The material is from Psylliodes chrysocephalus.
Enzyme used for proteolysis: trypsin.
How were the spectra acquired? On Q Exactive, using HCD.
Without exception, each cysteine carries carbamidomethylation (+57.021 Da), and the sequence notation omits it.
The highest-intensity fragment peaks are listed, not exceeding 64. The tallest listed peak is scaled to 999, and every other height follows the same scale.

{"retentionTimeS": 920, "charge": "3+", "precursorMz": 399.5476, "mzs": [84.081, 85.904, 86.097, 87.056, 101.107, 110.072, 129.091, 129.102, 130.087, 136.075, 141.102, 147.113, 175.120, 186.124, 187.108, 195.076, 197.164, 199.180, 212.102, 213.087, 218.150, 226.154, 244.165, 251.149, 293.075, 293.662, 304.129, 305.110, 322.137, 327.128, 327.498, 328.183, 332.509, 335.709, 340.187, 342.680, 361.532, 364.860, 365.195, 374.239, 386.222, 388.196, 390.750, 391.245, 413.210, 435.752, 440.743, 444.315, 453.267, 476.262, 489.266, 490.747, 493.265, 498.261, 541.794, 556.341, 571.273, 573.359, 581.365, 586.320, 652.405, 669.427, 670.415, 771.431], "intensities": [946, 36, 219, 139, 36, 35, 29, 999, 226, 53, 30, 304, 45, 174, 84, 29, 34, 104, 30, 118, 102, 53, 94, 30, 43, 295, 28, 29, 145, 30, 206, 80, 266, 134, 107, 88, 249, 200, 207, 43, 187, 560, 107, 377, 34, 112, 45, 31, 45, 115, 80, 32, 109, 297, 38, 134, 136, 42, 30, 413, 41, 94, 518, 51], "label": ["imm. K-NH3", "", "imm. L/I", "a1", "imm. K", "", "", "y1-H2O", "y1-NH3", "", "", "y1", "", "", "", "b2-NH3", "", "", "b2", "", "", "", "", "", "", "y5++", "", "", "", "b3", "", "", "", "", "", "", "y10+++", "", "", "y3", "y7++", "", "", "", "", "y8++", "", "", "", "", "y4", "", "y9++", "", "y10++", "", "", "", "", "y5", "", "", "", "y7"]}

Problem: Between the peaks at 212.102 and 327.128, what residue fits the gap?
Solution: The observed gap, 115.026, agrees with the residue mass of aspartate (D), 115.027.

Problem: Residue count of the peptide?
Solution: It has 11 residues.

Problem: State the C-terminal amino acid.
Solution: That is lysine (K).

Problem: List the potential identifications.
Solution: NPDVGKPDNLK
Match confidence: 99%
Other possibilities: none